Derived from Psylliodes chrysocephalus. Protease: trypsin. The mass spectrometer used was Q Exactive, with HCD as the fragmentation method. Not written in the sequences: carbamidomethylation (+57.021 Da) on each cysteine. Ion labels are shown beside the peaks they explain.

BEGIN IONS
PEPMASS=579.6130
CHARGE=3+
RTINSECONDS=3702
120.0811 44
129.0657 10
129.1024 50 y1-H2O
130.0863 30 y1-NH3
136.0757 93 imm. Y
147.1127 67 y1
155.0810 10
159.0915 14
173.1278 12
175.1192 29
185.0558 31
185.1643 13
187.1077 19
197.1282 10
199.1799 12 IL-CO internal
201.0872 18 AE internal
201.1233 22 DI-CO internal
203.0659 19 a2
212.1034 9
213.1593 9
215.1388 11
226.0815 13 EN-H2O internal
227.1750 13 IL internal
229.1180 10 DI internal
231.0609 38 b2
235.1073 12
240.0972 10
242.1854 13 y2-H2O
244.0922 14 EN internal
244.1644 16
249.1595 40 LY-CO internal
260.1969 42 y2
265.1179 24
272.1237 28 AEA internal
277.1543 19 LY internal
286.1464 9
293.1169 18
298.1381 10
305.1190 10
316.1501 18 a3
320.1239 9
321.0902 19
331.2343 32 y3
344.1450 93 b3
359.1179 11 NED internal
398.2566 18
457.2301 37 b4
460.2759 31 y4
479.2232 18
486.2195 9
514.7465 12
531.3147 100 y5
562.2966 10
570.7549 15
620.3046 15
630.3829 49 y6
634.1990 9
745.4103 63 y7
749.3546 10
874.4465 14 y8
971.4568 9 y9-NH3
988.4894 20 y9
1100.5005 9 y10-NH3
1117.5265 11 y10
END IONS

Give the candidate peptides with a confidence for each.
* DDILYENEDVAEALK, 99%

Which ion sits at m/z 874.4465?
The peak at m/z 874.4465 is assigned to y8, which represents the last 8 residues (EDVAEALK), charge 1+.